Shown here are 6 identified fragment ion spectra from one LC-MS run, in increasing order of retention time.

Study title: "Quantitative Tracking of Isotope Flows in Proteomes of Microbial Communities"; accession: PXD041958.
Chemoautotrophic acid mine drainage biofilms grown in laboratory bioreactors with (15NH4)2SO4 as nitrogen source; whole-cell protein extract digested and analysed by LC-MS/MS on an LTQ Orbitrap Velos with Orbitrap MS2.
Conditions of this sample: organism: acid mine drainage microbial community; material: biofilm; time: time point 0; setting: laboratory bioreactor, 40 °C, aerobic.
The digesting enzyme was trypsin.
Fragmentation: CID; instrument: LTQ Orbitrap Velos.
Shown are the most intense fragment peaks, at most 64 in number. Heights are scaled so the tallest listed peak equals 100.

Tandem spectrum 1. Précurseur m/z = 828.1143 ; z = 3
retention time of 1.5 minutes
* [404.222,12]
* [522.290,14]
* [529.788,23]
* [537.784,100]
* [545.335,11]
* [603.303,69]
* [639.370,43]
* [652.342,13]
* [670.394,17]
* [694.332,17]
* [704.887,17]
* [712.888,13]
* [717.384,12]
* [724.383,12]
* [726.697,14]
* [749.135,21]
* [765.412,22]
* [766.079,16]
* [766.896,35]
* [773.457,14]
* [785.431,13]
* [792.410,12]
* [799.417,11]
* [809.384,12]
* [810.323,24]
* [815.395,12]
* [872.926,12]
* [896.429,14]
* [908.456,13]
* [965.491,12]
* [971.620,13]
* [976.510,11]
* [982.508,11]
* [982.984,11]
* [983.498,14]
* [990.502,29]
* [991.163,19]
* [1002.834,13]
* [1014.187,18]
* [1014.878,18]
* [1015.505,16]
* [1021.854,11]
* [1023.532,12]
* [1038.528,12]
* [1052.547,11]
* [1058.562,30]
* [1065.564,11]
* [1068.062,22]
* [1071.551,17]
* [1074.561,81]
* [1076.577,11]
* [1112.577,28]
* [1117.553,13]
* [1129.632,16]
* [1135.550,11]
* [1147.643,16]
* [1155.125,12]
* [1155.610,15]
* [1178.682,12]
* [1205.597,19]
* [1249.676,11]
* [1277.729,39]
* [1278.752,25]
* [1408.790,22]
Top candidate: TSPPDILLLDIVMPGM[+15.9949]SGLDLLR (confidence 85%)
Precursor error: -0.5 ppm
Share of listed intensity explained: 34%
Annotated peaks:
* [404.222,12] unassigned
* [522.290,14] unassigned
* [529.788,23] unassigned
* [537.784,100] y10++
* [545.335,11] unassigned
* [603.303,69] y11++
* [639.370,43] unassigned
* [652.342,13] unassigned
* [670.394,17] unassigned
* [694.332,17] unassigned
* [704.887,17] unassigned
* [712.888,13] unassigned
* [717.384,12] unassigned
* [724.383,12] b7
* [726.697,14] unassigned
* [749.135,21] unassigned
* [765.412,22] unassigned
* [766.079,16] unassigned
* [766.896,35] y14++
* [773.457,14] y7
* [785.431,13] unassigned
* [792.410,12] unassigned
* [799.417,11] unassigned
* [809.384,12] unassigned
* [810.323,24] unassigned
* [815.395,12] unassigned
* [872.926,12] unassigned
* [896.429,14] unassigned
* [908.456,13] unassigned
* [965.491,12] unassigned
* [971.620,13] unassigned
* [976.510,11] unassigned
* [982.508,11] unassigned
* [982.984,11] unassigned
* [983.498,14] unassigned
* [990.502,29] unassigned
* [991.163,19] unassigned
* [1002.834,13] unassigned
* [1014.187,18] unassigned
* [1014.878,18] unassigned
* [1015.505,16] unassigned
* [1021.854,11] unassigned
* [1023.532,12] unassigned
* [1038.528,12] unassigned
* [1052.547,11] unassigned
* [1058.562,30] unassigned
* [1065.564,11] b10
* [1068.062,22] unassigned
* [1071.551,17] unassigned
* [1074.561,81] y10
* [1076.577,11] unassigned
* [1112.577,28] unassigned
* [1117.553,13] unassigned
* [1129.632,16] unassigned
* [1135.550,11] unassigned
* [1147.643,16] y21++
* [1155.125,12] unassigned
* [1155.610,15] unassigned
* [1178.682,12] b11
* [1205.597,19] y11
* [1249.676,11] unassigned
* [1277.729,39] b12
* [1278.752,25] unassigned
* [1408.790,22] b13

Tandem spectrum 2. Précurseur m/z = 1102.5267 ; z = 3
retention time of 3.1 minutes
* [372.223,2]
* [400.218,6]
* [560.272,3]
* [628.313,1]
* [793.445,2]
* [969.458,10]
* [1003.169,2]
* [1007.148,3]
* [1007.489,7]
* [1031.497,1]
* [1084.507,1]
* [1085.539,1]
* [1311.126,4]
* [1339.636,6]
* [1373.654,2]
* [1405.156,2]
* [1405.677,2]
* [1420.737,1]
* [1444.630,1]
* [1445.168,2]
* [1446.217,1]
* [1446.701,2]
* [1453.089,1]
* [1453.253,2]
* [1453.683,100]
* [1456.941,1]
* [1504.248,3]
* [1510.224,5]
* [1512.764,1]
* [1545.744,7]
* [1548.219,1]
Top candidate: SQALPMGPYELMDYVGIDTVLHSLDYYSK (confidence 90%)
Precursor error: -2.7 ppm
Share of listed intensity explained: 81%
Annotated peaks:
* [372.223,2] a4
* [400.218,6] b4
* [560.272,3] y4
* [628.313,1] b6
* [793.445,2] unassigned
* [969.458,10] unassigned
* [1003.169,2] unassigned
* [1007.148,3] y26+++
* [1007.489,7] y26+++ isotope
* [1031.497,1] unassigned
* [1084.507,1] unassigned
* [1085.539,1] unassigned
* [1311.126,4] y22++
* [1339.636,6] y23++
* [1373.654,2] b25++
* [1405.156,2] y24++
* [1405.677,2] unassigned
* [1420.737,1] unassigned
* [1444.630,1] unassigned
* [1445.168,2] y25-NH3++
* [1446.217,1] unassigned
* [1446.701,2] unassigned
* [1453.089,1] unassigned
* [1453.253,2] unassigned
* [1453.683,100] y25++
* [1456.941,1] unassigned
* [1504.248,3] unassigned
* [1510.224,5] y26++
* [1512.764,1] unassigned
* [1545.744,7] y27++
* [1548.219,1] unassigned

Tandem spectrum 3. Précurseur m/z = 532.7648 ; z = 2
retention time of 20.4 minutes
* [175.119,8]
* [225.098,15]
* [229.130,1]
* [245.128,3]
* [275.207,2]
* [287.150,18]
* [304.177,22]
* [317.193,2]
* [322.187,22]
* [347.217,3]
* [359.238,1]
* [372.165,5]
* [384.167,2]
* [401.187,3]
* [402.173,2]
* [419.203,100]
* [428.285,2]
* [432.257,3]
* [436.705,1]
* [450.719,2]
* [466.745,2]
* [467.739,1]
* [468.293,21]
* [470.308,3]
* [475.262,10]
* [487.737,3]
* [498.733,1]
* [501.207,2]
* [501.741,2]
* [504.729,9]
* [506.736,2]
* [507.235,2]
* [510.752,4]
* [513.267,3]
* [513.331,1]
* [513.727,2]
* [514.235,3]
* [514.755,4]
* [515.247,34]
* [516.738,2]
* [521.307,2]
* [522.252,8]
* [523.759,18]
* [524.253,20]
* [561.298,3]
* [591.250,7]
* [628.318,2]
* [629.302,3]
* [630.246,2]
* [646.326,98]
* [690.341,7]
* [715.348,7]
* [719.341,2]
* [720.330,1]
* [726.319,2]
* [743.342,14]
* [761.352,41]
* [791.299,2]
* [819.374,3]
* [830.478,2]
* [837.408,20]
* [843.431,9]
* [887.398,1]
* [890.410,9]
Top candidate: FRDGNGTAAR (confidence 99%)
Precursor error: -0.8 ppm
Share of listed intensity explained: 61%
Annotated peaks:
* [175.119,8] y1
* [225.098,15] unassigned
* [229.130,1] y2-NH3
* [245.128,3] unassigned
* [275.207,2] unassigned
* [287.150,18] b2-NH3
* [304.177,22] b2
* [317.193,2] y3
* [322.187,22] unassigned
* [347.217,3] unassigned
* [359.238,1] unassigned
* [372.165,5] unassigned
* [384.167,2] unassigned
* [401.187,3] unassigned
* [402.173,2] b3-NH3
* [419.203,100] b3
* [428.285,2] unassigned
* [432.257,3] unassigned
* [436.705,1] b9-H2O++
* [450.719,2] y9-NH3++
* [466.745,2] unassigned
* [467.739,1] unassigned
* [468.293,21] unassigned
* [470.308,3] unassigned
* [475.262,10] y5
* [487.737,3] unassigned
* [498.733,1] unassigned
* [501.207,2] unassigned
* [501.741,2] unassigned
* [504.729,9] unassigned
* [506.736,2] unassigned
* [507.235,2] unassigned
* [510.752,4] unassigned
* [513.267,3] unassigned
* [513.331,1] unassigned
* [513.727,2] unassigned
* [514.235,3] unassigned
* [514.755,4] unassigned
* [515.247,34] unassigned
* [516.738,2] unassigned
* [521.307,2] unassigned
* [522.252,8] unassigned
* [523.759,18] parent-H2O++
* [524.253,20] parent-NH3++
* [561.298,3] unassigned
* [591.250,7] unassigned
* [628.318,2] y7-H2O
* [629.302,3] y7-NH3
* [630.246,2] unassigned
* [646.326,98] y7
* [690.341,7] unassigned
* [715.348,7] unassigned
* [719.341,2] unassigned
* [720.330,1] unassigned
* [726.319,2] unassigned
* [743.342,14] y8-H2O
* [761.352,41] y8
* [791.299,2] unassigned
* [819.374,3] b8
* [830.478,2] unassigned
* [837.408,20] unassigned
* [843.431,9] unassigned
* [887.398,1] unassigned
* [890.410,9] b9

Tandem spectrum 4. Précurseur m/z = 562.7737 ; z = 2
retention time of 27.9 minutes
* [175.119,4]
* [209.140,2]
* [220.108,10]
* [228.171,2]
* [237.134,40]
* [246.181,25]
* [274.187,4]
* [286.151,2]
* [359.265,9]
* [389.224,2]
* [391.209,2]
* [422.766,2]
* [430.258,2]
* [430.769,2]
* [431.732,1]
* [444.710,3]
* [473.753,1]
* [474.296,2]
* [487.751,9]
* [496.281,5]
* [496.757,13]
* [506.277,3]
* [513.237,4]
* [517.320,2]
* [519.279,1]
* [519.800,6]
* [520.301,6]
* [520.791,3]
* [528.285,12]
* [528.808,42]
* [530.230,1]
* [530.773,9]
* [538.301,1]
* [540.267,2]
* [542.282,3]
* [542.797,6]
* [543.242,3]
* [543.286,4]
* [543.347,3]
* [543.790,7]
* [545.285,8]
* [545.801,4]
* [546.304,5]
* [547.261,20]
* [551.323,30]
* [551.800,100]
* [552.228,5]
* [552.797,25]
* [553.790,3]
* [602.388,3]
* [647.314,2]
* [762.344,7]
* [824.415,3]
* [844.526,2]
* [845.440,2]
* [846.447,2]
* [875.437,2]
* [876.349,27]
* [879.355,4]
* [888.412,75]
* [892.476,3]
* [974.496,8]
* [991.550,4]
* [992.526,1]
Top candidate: VHPGM[+15.9949]PDEVK (confidence 90%)
Precursor error: -0.3 ppm
Share of listed intensity explained: 27%
Annotated peaks:
* [175.119,4] unassigned
* [209.140,2] a2
* [220.108,10] unassigned
* [228.171,2] y2-H2O
* [237.134,40] b2
* [246.181,25] y2
* [274.187,4] unassigned
* [286.151,2] unassigned
* [359.265,9] unassigned
* [389.224,2] unassigned
* [391.209,2] b4
* [422.766,2] unassigned
* [430.258,2] unassigned
* [430.769,2] unassigned
* [431.732,1] unassigned
* [444.710,3] y8++
* [473.753,1] unassigned
* [474.296,2] unassigned
* [487.751,9] unassigned
* [496.281,5] unassigned
* [496.757,13] unassigned
* [506.277,3] unassigned
* [513.237,4] y9++
* [517.320,2] unassigned
* [519.279,1] unassigned
* [519.800,6] unassigned
* [520.301,6] unassigned
* [520.791,3] unassigned
* [528.285,12] unassigned
* [528.808,42] unassigned
* [530.230,1] unassigned
* [530.773,9] parent-CH4SO++
* [538.301,1] unassigned
* [540.267,2] unassigned
* [542.282,3] unassigned
* [542.797,6] unassigned
* [543.242,3] unassigned
* [543.286,4] unassigned
* [543.347,3] unassigned
* [543.790,7] unassigned
* [545.285,8] unassigned
* [545.801,4] unassigned
* [546.304,5] unassigned
* [547.261,20] unassigned
* [551.323,30] unassigned
* [551.800,100] unassigned
* [552.228,5] unassigned
* [552.797,25] unassigned
* [553.790,3] unassigned
* [602.388,3] unassigned
* [647.314,2] unassigned
* [762.344,7] unassigned
* [824.415,3] y8-CH4SO
* [844.526,2] unassigned
* [845.440,2] unassigned
* [846.447,2] unassigned
* [875.437,2] unassigned
* [876.349,27] unassigned
* [879.355,4] unassigned
* [888.412,75] y8
* [892.476,3] unassigned
* [974.496,8] unassigned
* [991.550,4] unassigned
* [992.526,1] unassigned

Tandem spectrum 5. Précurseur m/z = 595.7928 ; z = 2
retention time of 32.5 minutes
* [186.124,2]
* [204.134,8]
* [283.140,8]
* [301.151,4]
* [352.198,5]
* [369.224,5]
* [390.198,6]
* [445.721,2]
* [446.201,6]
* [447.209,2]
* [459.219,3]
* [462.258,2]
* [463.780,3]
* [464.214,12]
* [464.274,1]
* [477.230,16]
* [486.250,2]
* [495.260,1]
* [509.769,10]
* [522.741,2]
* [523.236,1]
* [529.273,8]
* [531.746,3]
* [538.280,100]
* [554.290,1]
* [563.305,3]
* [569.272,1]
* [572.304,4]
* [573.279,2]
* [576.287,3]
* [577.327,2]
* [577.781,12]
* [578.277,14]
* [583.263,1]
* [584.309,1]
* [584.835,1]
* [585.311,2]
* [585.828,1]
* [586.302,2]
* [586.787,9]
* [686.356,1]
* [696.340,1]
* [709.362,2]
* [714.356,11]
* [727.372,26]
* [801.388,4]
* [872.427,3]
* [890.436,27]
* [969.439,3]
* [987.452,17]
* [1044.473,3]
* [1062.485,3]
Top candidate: DGKYHLSGEGK (confidence 99%)
Precursor error: -1.4 ppm
Share of listed intensity explained: 81%
Annotated peaks:
* [186.124,2] y2-H2O
* [204.134,8] y2
* [283.140,8] b3-H2O
* [301.151,4] b3
* [352.198,5] unassigned
* [369.224,5] unassigned
* [390.198,6] y4
* [445.721,2] y8++
* [446.201,6] b4-H2O
* [447.209,2] unassigned
* [459.219,3] y5-H2O
* [462.258,2] unassigned
* [463.780,3] unassigned
* [464.214,12] b4
* [464.274,1] unassigned
* [477.230,16] y5
* [486.250,2] unassigned
* [495.260,1] unassigned
* [509.769,10] y9++
* [522.741,2] b10++
* [523.236,1] unassigned
* [529.273,8] y10-H2O++
* [531.746,3] unassigned
* [538.280,100] y10++
* [554.290,1] unassigned
* [563.305,3] unassigned
* [569.272,1] unassigned
* [572.304,4] y6-H2O
* [573.279,2] unassigned
* [576.287,3] unassigned
* [577.327,2] unassigned
* [577.781,12] unassigned
* [578.277,14] unassigned
* [583.263,1] b5-H2O
* [584.309,1] unassigned
* [584.835,1] unassigned
* [585.311,2] unassigned
* [585.828,1] unassigned
* [586.302,2] unassigned
* [586.787,9] parent-H2O++
* [686.356,1] unassigned
* [696.340,1] b6-H2O
* [709.362,2] y7-H2O
* [714.356,11] b6
* [727.372,26] y7
* [801.388,4] b7
* [872.427,3] y8-H2O
* [890.436,27] y8
* [969.439,3] b9-H2O
* [987.452,17] b9
* [1044.473,3] b10
* [1062.485,3] unassigned

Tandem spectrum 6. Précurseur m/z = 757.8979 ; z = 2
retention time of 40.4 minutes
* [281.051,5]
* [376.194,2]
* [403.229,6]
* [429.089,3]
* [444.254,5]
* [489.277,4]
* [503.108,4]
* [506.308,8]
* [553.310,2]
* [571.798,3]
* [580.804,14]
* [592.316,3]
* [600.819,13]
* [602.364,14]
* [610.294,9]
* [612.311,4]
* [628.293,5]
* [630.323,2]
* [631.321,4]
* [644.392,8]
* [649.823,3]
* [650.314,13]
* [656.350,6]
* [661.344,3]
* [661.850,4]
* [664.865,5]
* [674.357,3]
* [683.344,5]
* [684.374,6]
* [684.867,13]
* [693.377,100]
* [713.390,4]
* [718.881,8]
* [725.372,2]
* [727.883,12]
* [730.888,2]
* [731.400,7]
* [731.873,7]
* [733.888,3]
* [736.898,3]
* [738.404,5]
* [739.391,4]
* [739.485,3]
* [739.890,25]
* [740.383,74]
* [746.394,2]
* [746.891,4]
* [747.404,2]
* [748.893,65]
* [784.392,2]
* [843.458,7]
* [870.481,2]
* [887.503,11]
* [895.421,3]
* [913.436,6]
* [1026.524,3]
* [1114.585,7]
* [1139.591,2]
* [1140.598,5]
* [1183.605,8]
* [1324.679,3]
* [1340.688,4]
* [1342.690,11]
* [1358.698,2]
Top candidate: EGKPSEREILNSR (confidence 99%)
Precursor error: -2.4 ppm
Share of listed intensity explained: 49%
Annotated peaks:
* [281.051,5] unassigned
* [376.194,2] y3
* [403.229,6] unassigned
* [429.089,3] unassigned
* [444.254,5] y7++
* [489.277,4] y4
* [503.108,4] unassigned
* [506.308,8] unassigned
* [553.310,2] unassigned
* [571.798,3] unassigned
* [580.804,14] unassigned
* [592.316,3] unassigned
* [600.819,13] y10++
* [602.364,14] y5
* [610.294,9] unassigned
* [612.311,4] unassigned
* [628.293,5] b6
* [630.323,2] unassigned
* [631.321,4] unassigned
* [644.392,8] unassigned
* [649.823,3] unassigned
* [650.314,13] unassigned
* [656.350,6] y11-NH3++
* [661.344,3] unassigned
* [661.850,4] unassigned
* [664.865,5] y11++
* [674.357,3] unassigned
* [683.344,5] unassigned
* [684.374,6] y12-H2O++
* [684.867,13] y12-NH3++
* [693.377,100] y12++
* [713.390,4] y6-H2O
* [718.881,8] unassigned
* [725.372,2] unassigned
* [727.883,12] unassigned
* [730.888,2] unassigned
* [731.400,7] y6
* [731.873,7] unassigned
* [733.888,3] unassigned
* [736.898,3] unassigned
* [738.404,5] unassigned
* [739.391,4] unassigned
* [739.485,3] unassigned
* [739.890,25] unassigned
* [740.383,74] unassigned
* [746.394,2] unassigned
* [746.891,4] unassigned
* [747.404,2] unassigned
* [748.893,65] parent-H2O++
* [784.392,2] b7
* [843.458,7] unassigned
* [870.481,2] y7-NH3
* [887.503,11] y7
* [895.421,3] b8-H2O
* [913.436,6] b8
* [1026.524,3] b9
* [1114.585,7] unassigned
* [1139.591,2] b10
* [1140.598,5] unassigned
* [1183.605,8] y10-NH3
* [1324.679,3] unassigned
* [1340.688,4] b12
* [1342.690,11] unassigned
* [1358.698,2] unassigned